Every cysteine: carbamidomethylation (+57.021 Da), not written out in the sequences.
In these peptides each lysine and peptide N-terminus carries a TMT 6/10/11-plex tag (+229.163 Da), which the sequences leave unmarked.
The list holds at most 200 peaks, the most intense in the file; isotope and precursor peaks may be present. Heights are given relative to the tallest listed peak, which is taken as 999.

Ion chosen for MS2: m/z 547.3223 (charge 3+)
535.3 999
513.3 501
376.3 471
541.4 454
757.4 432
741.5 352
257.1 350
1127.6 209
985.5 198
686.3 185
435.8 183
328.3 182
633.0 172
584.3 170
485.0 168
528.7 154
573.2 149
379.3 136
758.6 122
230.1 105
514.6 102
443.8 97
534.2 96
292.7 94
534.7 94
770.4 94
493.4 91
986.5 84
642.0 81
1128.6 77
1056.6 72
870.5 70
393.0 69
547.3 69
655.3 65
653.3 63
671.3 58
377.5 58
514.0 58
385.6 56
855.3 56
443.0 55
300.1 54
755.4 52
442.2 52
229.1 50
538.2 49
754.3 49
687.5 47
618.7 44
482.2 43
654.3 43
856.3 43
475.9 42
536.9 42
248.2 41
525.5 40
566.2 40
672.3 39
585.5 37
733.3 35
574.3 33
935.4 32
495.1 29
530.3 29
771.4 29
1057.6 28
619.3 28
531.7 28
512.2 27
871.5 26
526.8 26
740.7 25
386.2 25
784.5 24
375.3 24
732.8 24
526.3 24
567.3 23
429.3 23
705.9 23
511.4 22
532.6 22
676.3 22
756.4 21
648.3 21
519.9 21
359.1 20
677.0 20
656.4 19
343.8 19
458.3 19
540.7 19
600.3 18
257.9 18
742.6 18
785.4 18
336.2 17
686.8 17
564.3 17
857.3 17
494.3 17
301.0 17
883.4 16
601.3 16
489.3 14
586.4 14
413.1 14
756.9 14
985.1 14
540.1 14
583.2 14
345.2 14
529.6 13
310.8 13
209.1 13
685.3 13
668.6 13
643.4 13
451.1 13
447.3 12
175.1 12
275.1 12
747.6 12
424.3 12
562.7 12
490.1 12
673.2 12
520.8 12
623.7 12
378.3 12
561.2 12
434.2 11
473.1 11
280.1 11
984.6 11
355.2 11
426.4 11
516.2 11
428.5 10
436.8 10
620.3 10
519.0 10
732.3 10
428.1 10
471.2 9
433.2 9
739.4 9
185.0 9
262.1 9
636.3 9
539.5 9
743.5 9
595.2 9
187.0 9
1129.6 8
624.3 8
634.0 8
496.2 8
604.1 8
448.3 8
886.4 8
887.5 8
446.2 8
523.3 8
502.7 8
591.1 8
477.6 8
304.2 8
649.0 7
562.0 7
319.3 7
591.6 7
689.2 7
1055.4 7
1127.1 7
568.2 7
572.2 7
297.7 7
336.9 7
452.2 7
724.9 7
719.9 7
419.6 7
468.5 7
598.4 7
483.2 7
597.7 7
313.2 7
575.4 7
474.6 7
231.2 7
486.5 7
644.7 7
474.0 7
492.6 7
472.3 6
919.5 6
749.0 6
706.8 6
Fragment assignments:
y1	376.3
y2	513.3
y2^2	257.1
y3	584.3
y3^2	292.7
y4	655.3
y4^2	328.3
y5	770.4
y6^2	442.2
y8^2	534.2
b3	573.2
b4	686.3
b5	757.4
b5^2	379.3
b6	870.5
b6^2	435.8
b7	985.5
b7^2	493.4
b8	1056.6
b8^2	528.7
b9	1127.6
b10^2	633.0
p-H2O^3	541.4
y1+i	377.5
b3+i	574.3
y3+i	585.5
y4+i	656.4
b5+i	758.6
y5+i	771.4
b6+i	871.5
b7+i	986.5
b8+i	1057.6
b9+i	1128.6
Peptide candidates:
1. DIDLALDAAHK	0.99
Molecular formula: C67[13C]8H124N16[15N]2O22 | Backbone bonds with an ion: 8 of 10 | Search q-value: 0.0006 | Source protein: Aldehyde dehydrogenase B (aldB, P37685) | Protein positions: 63-73 | Protein's organism: Escherichia coli | Residues the ladder does not order: D1-D3

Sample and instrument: The sample was taken from Escherichia coli. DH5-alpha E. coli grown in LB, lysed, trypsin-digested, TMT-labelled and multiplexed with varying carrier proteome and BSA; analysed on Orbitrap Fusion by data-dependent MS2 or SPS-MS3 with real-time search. Sample conditions: strain: DH5-alpha; material: cell lysate digest; medium: LB broth. Peptides were generated by digestion with trypsin. Instrument: Orbitrap Fusion, CID. Fragments were measured at unit resolution, so match them within 0.5 m/z.